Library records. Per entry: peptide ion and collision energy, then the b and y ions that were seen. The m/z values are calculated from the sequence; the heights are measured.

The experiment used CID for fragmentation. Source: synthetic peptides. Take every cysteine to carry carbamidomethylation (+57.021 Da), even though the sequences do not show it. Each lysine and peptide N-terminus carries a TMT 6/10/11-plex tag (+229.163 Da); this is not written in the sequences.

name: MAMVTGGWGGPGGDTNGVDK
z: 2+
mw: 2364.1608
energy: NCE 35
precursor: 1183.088
data:
- [361.2107, 13, "b1"]
- [376.2757, 40, "y1"]
- [432.2478, 27, "b2"]
- [491.3027, 15, "y2"]
- [563.2883, 56, "b3"]
- [590.3711, 3, "y3"]
- [594.8065, 1, "y10++"]
- [623.3173, 1, "y11++"]
- [647.3926, 17, "y4"]
- [651.8280, 2, "y12++"]
- [662.3567, 52, "b4"]
- [744.8677, 4, "y13++"]
- [761.4355, 9, "y5"]
- [763.4044, 43, "b5"]
- [801.8891, 2, "y15++"]
- [820.4258, 24, "b6"]
- [852.4130, 1, "y16++"]
- [862.4832, 100, "y6"]
- [877.4473, 44, "b7"]
- [967.4674, 1, "y18++"]
- [977.5101, 11, "y7"]
- [1002.9860, 2, "y19++"]
- [1034.5316, 16, "y8"]
- [1063.5266, 59, "b8"]
- [1091.5530, 8, "y9"]
- [1120.5481, 46, "b9"]
- [1188.6058, 10, "y10"]
- [1245.6273, 33, "y11"]
- [1274.6223, 2, "b11"]
- [1302.6487, 73, "y12"]
- [1331.6438, 7, "b12"]
- [1388.6653, 7, "b13"]
- [1488.7280, 17, "y13"]
- [1503.6921, 75, "b14"]
- [1545.7495, 17, "y14"]
- [1602.7710, 36, "y15"]
- [1604.7399, 7, "b15"]
- [1703.8186, 38, "y16"]
- [1718.7828, 8, "b16"]
- [1775.8042, 4, "b17"]
- [1802.8871, 11, "y17"]
- [1874.8727, 9, "b18"]
- [1933.9275, 6, "y18"]
- [1989.8997, 36, "b19"]

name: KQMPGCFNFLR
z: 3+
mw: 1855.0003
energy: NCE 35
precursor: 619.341
data:
- [175.1190, 3, "y1"]
- [288.2030, 6, "y2"]
- [294.2177, 16, "b1++"]
- [358.2470, 72, "b2++"]
- [423.7672, 52, "b3++"]
- [435.2714, 5, "y3"]
- [457.2211, 3, "y7++"]
- [472.2936, 6, "b4++"]
- [500.8043, 9, "b5++"]
- [505.7475, 21, "y8++"]
- [549.3143, 6, "y4"]
- [571.2677, 7, "y9++"]
- [580.8196, 33, "b6++"]
- [587.4281, 45, "b1"]
- [654.3539, 16, "b7++"]
- [696.3828, 10, "y5"]
- [711.3753, 100, "b8++"]
- [715.4867, 11, "b2"]
- [784.9095, 90, "b9++"]
- [841.4516, 48, "b10++"]
- [846.5272, 15, "b3"]
- [856.4134, 6, "y6"]
- [913.4349, 12, "y7"]
- [1000.6014, 1, "b5"]
- [1010.4877, 80, "y8"]
- [1141.5281, 9, "y9"]
- [1269.5867, 5, "y10"]

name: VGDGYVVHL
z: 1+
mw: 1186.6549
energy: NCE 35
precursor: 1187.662
data:
- [368.2292, 2, "y3"]
- [386.2601, 2, "b2"]
- [467.2976, 1, "y4"]
- [501.2870, 79, "b3"]
- [558.3085, 10, "b4"]
- [630.3610, 1, "y5"]
- [687.3824, 21, "y6"]
- [721.3718, 59, "b5"]
- [802.4094, 5, "y7"]
- [820.4402, 92, "b6"]
- [859.4308, 13, "y8"]
- [919.5087, 100, "b7"]
- [1056.5675, 33, "b8"]

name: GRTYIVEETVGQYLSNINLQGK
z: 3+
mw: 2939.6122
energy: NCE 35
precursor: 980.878
data:
- [354.2055, 1, "b4++"]
- [376.2757, 24, "y1"]
- [410.7476, 2, "b5++"]
- [433.2972, 28, "y2"]
- [443.2928, 2, "b2"]
- [460.2818, 4, "b6++"]
- [508.3085, 2, "y7++"]
- [524.8030, 11, "b7++"]
- [544.3405, 11, "b3"]
- [561.3558, 29, "y3"]
- [589.3243, 13, "b8++"]
- [608.3666, 3, "y9++"]
- [639.8482, 17, "b9++"]
- [674.4398, 26, "y4"]
- [689.8983, 29, "y10++"]
- [707.4038, 5, "b4"]
- [717.8931, 16, "b11++"]
- [781.9224, 100, "b12++"]
- [788.4828, 84, "y5"]
- [820.4879, 12, "b5"]
- [831.9725, 6, "y13++"]
- [863.4541, 98, "b13++"]
- [882.4963, 6, "y14++"]
- [901.5668, 32, "y6"]
- [919.5563, 53, "b6"]
- [947.0176, 6, "y15++"]
- [963.5121, 35, "b15++"]
- [1011.5389, 21, "y16++"]
- [1015.6097, 26, "y7"]
- [1020.5336, 87, "b16++"]
- [1048.5989, 12, "b7"]
- [1061.0731, 6, "y17++"]
- [1077.0757, 82, "b17++"]
- [1102.6418, 67, "y8"]
- [1117.6151, 4, "y18++"]
- [1134.0970, 57, "b18++"]
- [1177.6415, 17, "b8"]
- [1190.6392, 46, "b19++"]
- [1199.1469, 11, "y19++"]
- [1215.7258, 29, "y9"]
- [1249.6707, 2, "y20++"]
- [1254.6685, 41, "b20++"]
- [1278.6891, 9, "b9"]
- [1283.1792, 6, "b21++"]
- [1327.7212, 3, "y21++"]
- [1377.7576, 18, "b10"]
- [1378.7892, 25, "y10"]
- [1434.7791, 8, "b11"]
- [1506.8478, 3, "y11"]
- [1562.8376, 9, "b12"]
- [1563.8693, 18, "y12"]
- [1662.9376, 1, "y13"]
- [1725.9009, 3, "b13"]
- [1763.9854, 1, "y14"]
- [1838.9850, 3, "b14"]
- [1893.0280, 1, "y15"]